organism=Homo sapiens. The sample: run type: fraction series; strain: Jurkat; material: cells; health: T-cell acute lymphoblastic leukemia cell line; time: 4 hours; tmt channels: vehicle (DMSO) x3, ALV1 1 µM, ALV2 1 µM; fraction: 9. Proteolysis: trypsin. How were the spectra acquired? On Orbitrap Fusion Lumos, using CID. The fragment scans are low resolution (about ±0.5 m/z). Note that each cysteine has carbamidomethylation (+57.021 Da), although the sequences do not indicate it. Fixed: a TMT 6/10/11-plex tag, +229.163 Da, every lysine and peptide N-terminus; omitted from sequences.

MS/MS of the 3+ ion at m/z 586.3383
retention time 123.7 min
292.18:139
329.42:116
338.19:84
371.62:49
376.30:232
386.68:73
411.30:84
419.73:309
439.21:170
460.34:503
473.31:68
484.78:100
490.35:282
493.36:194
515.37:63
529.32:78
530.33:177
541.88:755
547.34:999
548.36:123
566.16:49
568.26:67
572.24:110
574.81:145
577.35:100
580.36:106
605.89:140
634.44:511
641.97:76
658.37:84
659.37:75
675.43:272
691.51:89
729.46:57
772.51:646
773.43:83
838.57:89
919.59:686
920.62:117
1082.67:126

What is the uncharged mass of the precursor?
1755.993 Da, calculated as (m/z − 1.00728) × 3.

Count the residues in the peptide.
12 residues in total.

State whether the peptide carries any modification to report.
No, none to report.

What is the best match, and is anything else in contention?
- VSVSGIFYQGNK	confident

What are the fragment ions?
376.30 -> y(1); 490.35 -> y(2); 547.34 -> y(3); 675.43 -> y(4); 338.19 -> y(4)^2; 838.57 -> y(5); 419.73 -> y(5)^2; 493.36 -> y(6)^2; 515.37 -> b(3); 772.51 -> b(6); 386.68 -> b(6)^2; 919.59 -> b(7); 460.34 -> b(7)^2; 1082.67 -> b(8); 541.88 -> b(8)^2; 605.89 -> b(9)^2; 634.44 -> b(10)^2; 691.51 -> b(11)^2; 473.31 -> y(2)-NH3; 529.32 -> y(3)-H2O; 530.33 -> y(3)-NH3; 658.37 -> y(4)-NH3; 580.36 -> p-H2O^3; 548.36 -> y(3) iso1; 773.43 -> b(6) iso1; 920.62 -> b(7) iso1